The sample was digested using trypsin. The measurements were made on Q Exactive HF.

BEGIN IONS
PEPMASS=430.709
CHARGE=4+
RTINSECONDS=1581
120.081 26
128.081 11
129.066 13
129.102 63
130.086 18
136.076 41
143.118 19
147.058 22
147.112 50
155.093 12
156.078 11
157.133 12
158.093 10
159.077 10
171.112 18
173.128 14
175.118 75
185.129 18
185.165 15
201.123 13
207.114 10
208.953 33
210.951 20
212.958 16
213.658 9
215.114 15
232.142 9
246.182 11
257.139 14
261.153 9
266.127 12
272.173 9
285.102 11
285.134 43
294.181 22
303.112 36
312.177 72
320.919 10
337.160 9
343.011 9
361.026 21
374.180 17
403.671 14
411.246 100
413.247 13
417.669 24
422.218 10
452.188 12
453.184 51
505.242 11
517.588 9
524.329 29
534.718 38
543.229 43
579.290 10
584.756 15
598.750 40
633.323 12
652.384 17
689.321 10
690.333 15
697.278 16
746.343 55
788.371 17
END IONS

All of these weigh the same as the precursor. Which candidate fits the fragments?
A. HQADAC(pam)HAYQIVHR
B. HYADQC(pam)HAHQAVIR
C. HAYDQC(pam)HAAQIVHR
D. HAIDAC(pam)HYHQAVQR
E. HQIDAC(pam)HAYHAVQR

A
Number of matched b and y ions: 13 for A, 1 for B, 7 for C, 1 for D and 2 for E.

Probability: 99%
Explained peaks:
mz,ion
136.076,imm. Y
158.093,y1-NH3
175.118,y1
266.127,b2
312.177,y2
337.160,b3
411.246,y3
417.669,b7^2
452.188,b4
453.184,b8^2
524.329,y4
534.718,b9^2
598.750,b10^2
652.384,y5
697.278,b6